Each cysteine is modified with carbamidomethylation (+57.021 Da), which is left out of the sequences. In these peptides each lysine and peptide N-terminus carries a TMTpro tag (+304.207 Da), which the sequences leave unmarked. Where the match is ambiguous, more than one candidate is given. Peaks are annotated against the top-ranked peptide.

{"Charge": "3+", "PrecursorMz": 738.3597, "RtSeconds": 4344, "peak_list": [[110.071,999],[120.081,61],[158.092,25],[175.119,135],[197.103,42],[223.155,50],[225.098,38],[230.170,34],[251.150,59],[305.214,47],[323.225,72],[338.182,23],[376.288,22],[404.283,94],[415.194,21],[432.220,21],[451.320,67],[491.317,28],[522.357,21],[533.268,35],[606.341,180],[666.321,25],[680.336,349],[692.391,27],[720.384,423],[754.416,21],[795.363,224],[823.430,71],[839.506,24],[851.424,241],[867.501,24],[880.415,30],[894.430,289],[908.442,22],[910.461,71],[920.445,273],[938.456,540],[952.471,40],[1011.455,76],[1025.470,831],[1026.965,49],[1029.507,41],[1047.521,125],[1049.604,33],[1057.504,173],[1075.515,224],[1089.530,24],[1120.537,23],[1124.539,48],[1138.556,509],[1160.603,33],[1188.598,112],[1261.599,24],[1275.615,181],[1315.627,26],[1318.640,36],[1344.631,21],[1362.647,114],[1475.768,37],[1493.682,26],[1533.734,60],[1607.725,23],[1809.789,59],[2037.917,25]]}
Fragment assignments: 175.119 [y1 +R]; 432.220 [y3 +QE]; 533.268 [y4 +T]; 680.336 [y5 +F]; 795.363 [y6 +D]; 894.430 [y7 +V]; 1025.470 [y8 +M]; 1138.556 [y9 +L]; 1275.615 [y10 +H]; 1362.647 [y11 +S]; 1493.682 [y12 +M]; 1607.725 [y13 +N]; 1809.789 [y15 +SD]; 404.283 [b1 +V]; 491.317 [b2 +S]; 606.341 [b3 +D]; 720.384 [b4 +N]; 851.424 [b5 +M]; 938.456 [b6 +S]; 1075.515 [b7 +H]; 1188.598 [b8 +L]; 1533.734 [b11 +MVD]; 158.092 [y1-NH3]; 415.194 [y3-NH3]; 1120.537 [y9-H2O]; 1344.631 [y11-H2O]; 920.445 [b6-H2O]; 1057.504 [b7-H2O]; 376.288 [a1]; 692.391 [a4]; 823.430 [a5]; 910.461 [a6]; 1047.521 [a7]; 1160.603 [a8]; 197.103 [int SH-CO]; 223.155 [int HL-CO]; 225.098 [int SH]; 251.150 [int HL]; 338.182 [int SHL]; 110.071 [imm(H)]; 120.081 [imm(F)]; 305.214 [intact tag]
Proposed peptide: VSDNMSHLMVDFTQER [0.99]
Calculated mass: 2212.0577 Da; Mass error: -0.2 ppm; Share of listed intensity explained: 90%; Backbone bonds with an ion: 14 of 15; Protein: Fibronectin type III and SPRY domain-containing protein 1 (Fsd1, A0A9K3Y875); Protein positions: 138-153; Protein's organism: Rattus norvegicus; Residues whose order the peaks leave open: Q14-E15

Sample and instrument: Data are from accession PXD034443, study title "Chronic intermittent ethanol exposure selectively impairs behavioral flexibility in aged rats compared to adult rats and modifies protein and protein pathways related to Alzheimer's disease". The sample was obtained from Rattus norvegicus. Sample details: material: hippocampus; time: aged (70 weeks old at start); tmt mix: ethanol gavage and water gavage rats; fraction: 23. Protein cleavage by trypsin. The mass spectrometer used for acquisition was Q Exactive HF.